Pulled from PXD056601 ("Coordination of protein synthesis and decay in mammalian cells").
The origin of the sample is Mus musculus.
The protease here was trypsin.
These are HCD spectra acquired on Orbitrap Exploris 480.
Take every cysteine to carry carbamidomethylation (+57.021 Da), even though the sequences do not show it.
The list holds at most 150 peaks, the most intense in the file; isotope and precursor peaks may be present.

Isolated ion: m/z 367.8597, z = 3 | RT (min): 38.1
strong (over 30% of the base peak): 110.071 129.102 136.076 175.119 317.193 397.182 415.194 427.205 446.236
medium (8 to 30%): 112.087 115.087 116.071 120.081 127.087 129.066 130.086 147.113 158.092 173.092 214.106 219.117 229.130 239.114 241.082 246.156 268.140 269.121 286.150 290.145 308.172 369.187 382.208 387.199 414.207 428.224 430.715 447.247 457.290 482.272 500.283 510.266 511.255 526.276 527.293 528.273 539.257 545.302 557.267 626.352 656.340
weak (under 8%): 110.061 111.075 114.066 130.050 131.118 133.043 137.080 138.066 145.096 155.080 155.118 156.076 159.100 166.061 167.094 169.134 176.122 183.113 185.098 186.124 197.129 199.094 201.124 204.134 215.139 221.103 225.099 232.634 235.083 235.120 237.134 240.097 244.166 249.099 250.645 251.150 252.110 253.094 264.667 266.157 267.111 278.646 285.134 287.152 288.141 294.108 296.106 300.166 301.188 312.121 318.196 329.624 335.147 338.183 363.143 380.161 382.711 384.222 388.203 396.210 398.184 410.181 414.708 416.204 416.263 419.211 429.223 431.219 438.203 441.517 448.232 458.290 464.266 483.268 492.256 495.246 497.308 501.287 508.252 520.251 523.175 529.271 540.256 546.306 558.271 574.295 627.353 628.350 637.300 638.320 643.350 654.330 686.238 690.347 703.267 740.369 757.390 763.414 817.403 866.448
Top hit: ERELQEAAR
Est. probability: 0.99
Modifications: none
Chemical formula: C44H76N16O17
Calculated monoisotopic mass: 1100.5574 Da
Share of listed intensity explained: 39%
Bond coverage: 7 of 8
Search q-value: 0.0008
Source protein: Drebrin-like protein (Dbnl, Q62418)
Protein positions: 211-219
Organism: Mus musculus
Measured neutral mass: 1100.557 Da
Annotation: imm(R-NH3) 112.087 | y1-NH3 158.092 | y3²⁺ 159.100 | y1 175.119 | y1+i 176.122 | b3-H2O²⁺ 199.094 | y2-NH3 229.130 | y2 246.156 | b2-H2O 268.140 | b2-NH3 269.121 | y5-H2O²⁺ 278.646 | b2 286.150 | b2+i 287.152 | y3-NH3 300.166 | y3 317.193 | y3+i 318.196 | a3 387.199 | a3+i 388.203 | b3-H2O 397.182 | b3-H2O+i 398.184 | b3 415.194 | y4-H2O 428.224 | y4-H2O+i 429.223 | y4 446.236 | a4 500.283 | a4+i 501.287 | b4-H2O 510.266 | b4-NH3 511.255 | internal RELQ 527.293 | b4 528.273 | b4+i 529.271 | y5-NH3 557.267 | y5-NH3+i 558.271 | y5 574.295 | b5-H2O 638.320 | b5 656.340